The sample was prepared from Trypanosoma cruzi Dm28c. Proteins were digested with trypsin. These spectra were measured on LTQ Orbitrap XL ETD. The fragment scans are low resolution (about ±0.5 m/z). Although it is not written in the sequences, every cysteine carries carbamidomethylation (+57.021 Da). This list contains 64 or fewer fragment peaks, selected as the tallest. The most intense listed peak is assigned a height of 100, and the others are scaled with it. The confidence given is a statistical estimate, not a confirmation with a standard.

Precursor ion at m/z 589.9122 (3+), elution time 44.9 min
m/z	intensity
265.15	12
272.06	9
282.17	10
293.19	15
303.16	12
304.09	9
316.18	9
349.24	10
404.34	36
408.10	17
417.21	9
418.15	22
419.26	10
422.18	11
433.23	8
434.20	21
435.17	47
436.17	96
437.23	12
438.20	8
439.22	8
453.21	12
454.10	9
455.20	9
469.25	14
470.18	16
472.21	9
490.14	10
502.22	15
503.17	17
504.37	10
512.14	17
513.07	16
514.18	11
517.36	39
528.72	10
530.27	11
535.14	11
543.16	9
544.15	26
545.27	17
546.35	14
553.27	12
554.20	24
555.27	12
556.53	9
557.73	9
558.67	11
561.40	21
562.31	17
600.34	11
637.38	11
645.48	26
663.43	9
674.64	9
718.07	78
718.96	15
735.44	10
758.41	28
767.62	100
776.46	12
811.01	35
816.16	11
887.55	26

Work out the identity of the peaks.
{"y4": 503.17, "y5": 600.34, "y9^2": 528.72, "y12^2": 718.07, "y13^2": 767.62, "y14^2": 811.01, "b3-H2O": 316.18}

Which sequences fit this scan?
FSVSCMHGDM(ox)PQAER
Certainty: 85%
Also possible: FSVSCM(ox)HGDMPQAER - 10%
Localization is not certain.